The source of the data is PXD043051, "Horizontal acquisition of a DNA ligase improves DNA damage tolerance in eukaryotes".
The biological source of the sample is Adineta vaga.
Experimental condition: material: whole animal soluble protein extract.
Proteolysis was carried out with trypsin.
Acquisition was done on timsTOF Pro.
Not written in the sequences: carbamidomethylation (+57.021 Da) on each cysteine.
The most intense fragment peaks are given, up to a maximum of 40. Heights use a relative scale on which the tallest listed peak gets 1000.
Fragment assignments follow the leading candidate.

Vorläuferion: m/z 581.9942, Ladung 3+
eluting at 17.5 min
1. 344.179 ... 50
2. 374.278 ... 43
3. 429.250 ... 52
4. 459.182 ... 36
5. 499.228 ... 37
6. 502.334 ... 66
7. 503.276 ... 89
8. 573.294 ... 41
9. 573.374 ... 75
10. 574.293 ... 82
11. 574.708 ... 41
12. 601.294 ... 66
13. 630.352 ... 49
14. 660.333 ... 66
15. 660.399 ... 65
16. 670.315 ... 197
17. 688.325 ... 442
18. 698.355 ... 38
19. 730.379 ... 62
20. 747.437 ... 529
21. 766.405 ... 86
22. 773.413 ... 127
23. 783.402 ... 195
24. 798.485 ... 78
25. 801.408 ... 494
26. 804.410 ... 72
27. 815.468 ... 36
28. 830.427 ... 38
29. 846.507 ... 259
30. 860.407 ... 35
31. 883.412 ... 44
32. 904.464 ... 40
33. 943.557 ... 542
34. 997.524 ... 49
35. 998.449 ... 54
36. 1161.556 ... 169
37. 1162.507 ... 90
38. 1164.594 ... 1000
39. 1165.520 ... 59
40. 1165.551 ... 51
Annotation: 374.28 (y3 +VKK), 502.33 (y5 +GA), 573.37 (y6 +A), 660.40 (y7 +S), 747.44 (y8 +S), 846.51 (y9 +V), 943.56 (y10 +P), 429.25 (b5), 601.29 (b7 +GD), 688.33 (b8 +S), 801.41 (b9 +L), 997.52 (b11 +PV), 670.32 (b8-18), 783.40 (b9-18), 660.33 (a8), 773.41 (a9)
Best hit: KTAGAGDSLPVSSAGAVKK, 0.99
Mods: none; Theoretical neutral mass: 1742.9527 Da; Share of listed intensity explained: 58%; Backbone bonds with an ion: 10 of 18; From protein: Histone H2A (H2Abd, B2ZF75); Measured neutral mass: 1742.961 Da